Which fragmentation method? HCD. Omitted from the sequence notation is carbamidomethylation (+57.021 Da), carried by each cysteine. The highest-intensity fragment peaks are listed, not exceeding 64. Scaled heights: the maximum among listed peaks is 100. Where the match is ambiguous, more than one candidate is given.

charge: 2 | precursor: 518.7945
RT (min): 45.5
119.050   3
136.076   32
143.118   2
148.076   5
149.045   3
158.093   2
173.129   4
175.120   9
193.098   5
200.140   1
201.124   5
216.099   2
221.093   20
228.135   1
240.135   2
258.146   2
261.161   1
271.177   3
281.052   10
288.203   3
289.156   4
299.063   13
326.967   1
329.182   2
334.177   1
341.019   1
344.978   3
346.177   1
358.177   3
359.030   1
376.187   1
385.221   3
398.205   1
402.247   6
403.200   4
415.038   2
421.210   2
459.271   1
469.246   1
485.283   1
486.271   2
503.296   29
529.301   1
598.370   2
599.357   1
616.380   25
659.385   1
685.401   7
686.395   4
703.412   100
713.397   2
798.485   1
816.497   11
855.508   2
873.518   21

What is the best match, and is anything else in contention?
YGISLTNLR
Assignment confidence: confident, 99%

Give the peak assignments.
y6+ (703.412), Y immonium (136.076), y4+ (503.296), y5+ (616.380), y8+ (873.518), b2+ (221.093), y7+ (816.497), y1+ (175.120), y6-H2O+ (685.401), y3+ (402.247), a2+ (193.098), internal IS (201.124), internal IS-CO (173.129), b4-H2O+ (403.200), y2+ (288.203), y3-NH3+ (385.221), y2-NH3+ (271.177), y4-NH3+ (486.271), internal GIS (258.146), y8-H2O+ (855.508), internal TN (216.099), internal LTN (329.182), y5-H2O+ (598.370), b4+ (421.210), internal GIS-H2O (240.135), y1-NH3+ (158.093), b3+ (334.177), y5-NH3+ (599.357), y7-H2O+ (798.485), y4-H2O+ (485.283), internal NL-CO (200.140), internal NL (228.135)

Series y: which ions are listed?
y1, y2, y3, y4, y5, y6, y7 and y8.